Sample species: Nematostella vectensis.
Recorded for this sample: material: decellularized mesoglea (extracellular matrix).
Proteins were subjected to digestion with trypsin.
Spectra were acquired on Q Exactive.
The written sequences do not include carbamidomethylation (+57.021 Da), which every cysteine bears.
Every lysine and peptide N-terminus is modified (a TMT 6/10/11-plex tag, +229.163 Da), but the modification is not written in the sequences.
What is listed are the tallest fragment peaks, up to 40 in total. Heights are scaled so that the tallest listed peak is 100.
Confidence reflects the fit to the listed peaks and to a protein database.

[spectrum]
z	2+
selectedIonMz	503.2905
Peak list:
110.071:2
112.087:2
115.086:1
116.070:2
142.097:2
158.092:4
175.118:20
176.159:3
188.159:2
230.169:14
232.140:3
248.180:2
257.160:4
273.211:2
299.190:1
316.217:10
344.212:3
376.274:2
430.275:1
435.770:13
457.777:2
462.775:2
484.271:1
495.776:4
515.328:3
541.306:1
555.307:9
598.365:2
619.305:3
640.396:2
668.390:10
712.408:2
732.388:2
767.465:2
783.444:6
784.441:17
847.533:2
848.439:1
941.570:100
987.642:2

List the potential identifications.
NM[Oxidation]GAIVR
Confidence in the match: 99%

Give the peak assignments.
175.118: y1
230.169: tag ion
668.390: b5-CH4SO
316.217: a1
555.307: b4-CH4SO
257.160: y2-NH3
158.092: y1-NH3
344.212: b1
619.305: b4
515.328: y5
732.388: b5
598.365: y6-CH4SO
112.087: immonium R-NH3
484.271: b3-CH4SO

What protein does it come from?
NAD(P) transhydrogenase, mitochondrial (NEMVEDRAFT_v1g211039, A7SEI9), residues 179 to 185 (other genes whose proteins hold it: 1).